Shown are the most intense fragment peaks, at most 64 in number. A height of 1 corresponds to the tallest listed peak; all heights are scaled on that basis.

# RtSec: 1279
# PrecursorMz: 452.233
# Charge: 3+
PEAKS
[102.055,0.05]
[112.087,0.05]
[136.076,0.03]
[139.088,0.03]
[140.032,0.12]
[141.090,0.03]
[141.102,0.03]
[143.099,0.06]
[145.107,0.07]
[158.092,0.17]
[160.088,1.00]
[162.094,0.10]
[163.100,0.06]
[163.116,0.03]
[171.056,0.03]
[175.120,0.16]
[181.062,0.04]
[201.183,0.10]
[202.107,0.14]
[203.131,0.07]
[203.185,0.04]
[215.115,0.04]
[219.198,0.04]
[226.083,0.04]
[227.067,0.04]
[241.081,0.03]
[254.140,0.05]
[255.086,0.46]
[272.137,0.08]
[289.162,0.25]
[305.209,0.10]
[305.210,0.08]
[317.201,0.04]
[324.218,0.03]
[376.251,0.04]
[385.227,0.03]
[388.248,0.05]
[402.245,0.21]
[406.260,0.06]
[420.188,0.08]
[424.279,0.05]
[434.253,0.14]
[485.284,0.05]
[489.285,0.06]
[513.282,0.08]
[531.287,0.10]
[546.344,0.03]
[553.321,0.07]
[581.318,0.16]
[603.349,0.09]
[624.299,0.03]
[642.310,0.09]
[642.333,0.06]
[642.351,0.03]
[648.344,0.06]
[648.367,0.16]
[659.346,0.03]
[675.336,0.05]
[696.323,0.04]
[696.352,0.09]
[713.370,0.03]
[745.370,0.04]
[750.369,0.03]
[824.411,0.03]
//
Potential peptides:
  (+304.21)-FEDQELGGR, probability 98%
Mods: an iTRAQ 8-plex tag on the N-terminus
Bonds covered: 6 of 8
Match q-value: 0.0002
Protein match: Tyrosine-protein kinase BAZ1B (Baz1b, Q9Z277)
Peaks accounted for: 102.06 imm(E), 112.09 imm(R-NH3), 158.09 y1-NH3, 175.12 y1, 215.12 y2-NH3, 272.14 y3-NH3, 289.16 y3, 305.21 tag ion, 402.25 y4, 424.28 a1, 513.28 y5-H2O, 531.29 y5, 553.32 a2, 581.32 b2, 642.31 y6-NH3, 659.35 y6, 696.35 b3, 824.41 b4

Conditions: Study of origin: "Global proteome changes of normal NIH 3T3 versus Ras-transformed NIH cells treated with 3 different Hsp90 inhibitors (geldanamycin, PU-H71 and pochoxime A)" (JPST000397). Sample source (organism): Mus musculus. Recorded for this sample: material: cultured fibroblast cells; time: 24 h treatment; medium: DMEM with 10% fetal bovine serum; mixed in run: normal NIH-3T3 and Ras-transformed NIH-3T3 cells treated with vehicle (DMSO), geldanamycin, PU-H71 or pochoxime A. Protease: trypsin. Instrument for these spectra: TripleTOF 5600.